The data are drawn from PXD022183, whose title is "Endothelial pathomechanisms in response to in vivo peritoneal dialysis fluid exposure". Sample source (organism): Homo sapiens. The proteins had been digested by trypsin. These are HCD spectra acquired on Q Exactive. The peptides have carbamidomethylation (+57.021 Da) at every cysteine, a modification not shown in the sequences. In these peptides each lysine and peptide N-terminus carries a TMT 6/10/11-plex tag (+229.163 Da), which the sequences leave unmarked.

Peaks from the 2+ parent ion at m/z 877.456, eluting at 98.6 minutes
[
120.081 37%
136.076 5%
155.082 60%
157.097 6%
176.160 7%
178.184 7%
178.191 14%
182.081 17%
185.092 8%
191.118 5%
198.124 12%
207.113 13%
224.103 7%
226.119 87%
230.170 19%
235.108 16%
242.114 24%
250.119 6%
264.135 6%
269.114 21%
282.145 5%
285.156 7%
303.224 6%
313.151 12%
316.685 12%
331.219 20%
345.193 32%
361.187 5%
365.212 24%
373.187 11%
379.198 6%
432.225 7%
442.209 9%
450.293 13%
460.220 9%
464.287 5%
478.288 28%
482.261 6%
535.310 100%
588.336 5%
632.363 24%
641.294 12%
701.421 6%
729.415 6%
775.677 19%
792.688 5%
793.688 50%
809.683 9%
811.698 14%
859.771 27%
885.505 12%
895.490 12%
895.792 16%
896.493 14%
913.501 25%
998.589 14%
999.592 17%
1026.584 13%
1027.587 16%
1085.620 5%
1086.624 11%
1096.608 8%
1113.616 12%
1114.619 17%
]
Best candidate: TFGPPPSLSPGAFSY 0.99
PTMs: only the fixed ones
Bond coverage: 10 of 14
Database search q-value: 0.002
Observed mass: 1752.897 Da
Order not shown by the fragments: P6-S7, P10-F13
Peaks accounted for: b3 (535.310); internal PGA (226.119); imm F (120.081); b2 (478.288); b7 (913.501); b4 (632.363); internal SPG (242.114); y2 (269.114); b1 (331.219); cleaved tag (230.170); y1 (182.081); b9 13C (1114.619); a8 13C (999.592); b8 13C (1027.587); a8 (998.589); a2 (450.293); b8 (1026.584); b9 (1113.616); a7 (885.505); y6 (641.294); b7-18 (895.490); internal SPGA (313.151); internal PGAF (373.187); internal PGAFS (460.220); internal SPG-18 (224.103); a1 (303.224); b5 (729.415); internal PPS-18 (264.135); internal PPSLS (482.261); internal PPPS (379.198); a5 (701.421); imm Y (136.076); a9 (1085.620); internal PPS (282.145)